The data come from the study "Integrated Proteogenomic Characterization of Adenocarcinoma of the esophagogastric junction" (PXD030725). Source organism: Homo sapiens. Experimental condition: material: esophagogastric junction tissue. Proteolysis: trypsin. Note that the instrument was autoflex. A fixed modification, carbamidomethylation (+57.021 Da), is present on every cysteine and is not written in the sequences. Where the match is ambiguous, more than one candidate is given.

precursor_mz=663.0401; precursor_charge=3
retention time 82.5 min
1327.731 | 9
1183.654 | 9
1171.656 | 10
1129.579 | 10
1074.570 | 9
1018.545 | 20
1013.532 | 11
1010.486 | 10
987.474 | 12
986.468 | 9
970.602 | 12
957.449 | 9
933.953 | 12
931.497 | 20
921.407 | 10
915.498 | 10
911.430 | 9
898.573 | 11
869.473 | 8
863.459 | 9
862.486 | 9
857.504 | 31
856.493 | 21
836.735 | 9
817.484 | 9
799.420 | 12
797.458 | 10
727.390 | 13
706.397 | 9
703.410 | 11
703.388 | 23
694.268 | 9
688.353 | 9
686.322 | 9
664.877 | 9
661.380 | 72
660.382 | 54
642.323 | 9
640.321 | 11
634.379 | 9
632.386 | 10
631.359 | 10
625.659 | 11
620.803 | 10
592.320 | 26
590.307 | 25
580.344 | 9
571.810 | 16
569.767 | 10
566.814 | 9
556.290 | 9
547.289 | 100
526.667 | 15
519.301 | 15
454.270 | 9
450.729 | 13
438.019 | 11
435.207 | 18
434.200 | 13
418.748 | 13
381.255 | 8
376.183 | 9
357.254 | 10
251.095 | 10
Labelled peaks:
547.289: b4
660.382: b5
590.307: y5
703.388: y6
856.493: b7
931.497: y8
1018.545: y9
519.301: a4
1327.731: y12
Peptide matches:
  RYNIIPVLSDILQESVK (0.99)
Elemental formula: C90H151N23O27
Precursor mass error: -8.3 ppm
Share of listed intensity explained: 30%
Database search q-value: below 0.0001
Protein match: V-type proton ATPase subunit H (ATP6V1H, Q9UI12)
Organism: Homo sapiens
Neutral mass: 1986.098 Da
Stretches of unproven order: R1-I4, P6-V7, D10-I11, Q13-K17